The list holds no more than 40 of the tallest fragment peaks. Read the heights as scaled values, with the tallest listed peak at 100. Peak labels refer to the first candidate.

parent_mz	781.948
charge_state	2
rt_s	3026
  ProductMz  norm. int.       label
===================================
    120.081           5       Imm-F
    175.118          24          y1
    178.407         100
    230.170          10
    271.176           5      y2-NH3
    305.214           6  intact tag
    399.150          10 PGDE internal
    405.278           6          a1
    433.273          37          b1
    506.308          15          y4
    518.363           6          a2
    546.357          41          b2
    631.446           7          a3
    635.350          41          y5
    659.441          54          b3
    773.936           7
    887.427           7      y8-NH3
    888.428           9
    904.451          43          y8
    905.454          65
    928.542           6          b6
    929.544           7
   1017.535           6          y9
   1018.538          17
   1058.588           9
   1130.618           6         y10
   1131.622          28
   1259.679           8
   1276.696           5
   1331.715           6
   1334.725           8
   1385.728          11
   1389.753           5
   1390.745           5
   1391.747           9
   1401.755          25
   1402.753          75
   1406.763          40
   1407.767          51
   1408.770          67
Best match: [+304.2071]-QLIPGDEFALR
Reliability: 0.99
Next best: none found
PTMs: a TMTpro tag on the N-terminus
Molecular formula: C65[13C]7H116N16[15N]2O20
Share of listed intensity explained: 36%
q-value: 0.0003
Organism: Homo sapiens
Measured neutral mass: 1561.881 Da
Order not shown by the fragments: P4-D6, F8-L10

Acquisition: Derived from Homo sapiens. The protease used was trypsin. Fragment spectra were generated by HCD and measured on Orbitrap Fusion Lumos.